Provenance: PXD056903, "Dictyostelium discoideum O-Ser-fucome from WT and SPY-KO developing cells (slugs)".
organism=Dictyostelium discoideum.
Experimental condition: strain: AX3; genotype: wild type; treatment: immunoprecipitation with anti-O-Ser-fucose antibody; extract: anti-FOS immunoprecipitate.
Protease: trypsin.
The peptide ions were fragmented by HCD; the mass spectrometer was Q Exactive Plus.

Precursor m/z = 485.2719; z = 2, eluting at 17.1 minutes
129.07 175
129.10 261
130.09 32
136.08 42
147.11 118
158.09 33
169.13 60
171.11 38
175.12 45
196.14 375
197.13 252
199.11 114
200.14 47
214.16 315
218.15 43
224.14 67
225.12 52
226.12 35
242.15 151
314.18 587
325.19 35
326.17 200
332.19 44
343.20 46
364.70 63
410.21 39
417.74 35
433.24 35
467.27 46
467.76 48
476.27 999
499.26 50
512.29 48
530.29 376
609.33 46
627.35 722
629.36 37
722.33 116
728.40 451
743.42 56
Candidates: {"QITPPTNAK": "99%"}
Intensity explained: 77%
Cleavages seen: 7 of 8
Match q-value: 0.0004
Taxon: Dictyostelium discoideum
Interpreted peaks:
y1-H2O: 129.10
y1-NH3: 130.09
y1: 147.11
int TP-CO: 171.11
int TP: 199.11
y2-H2O: 200.14
a2: 214.16
y2: 218.15
b2-H2O: 224.14
b2-NH3: 225.12
b2: 242.15
y6²⁺: 314.18
b3-H2O: 325.19
b3-NH3: 326.17
y3: 332.19
b3: 343.20
y7²⁺: 364.70
y4: 433.24
precursor-H2O²⁺: 476.27
y5-H2O: 512.29
y5: 530.29
y6-H2O: 609.33
y6: 627.35
y7: 728.40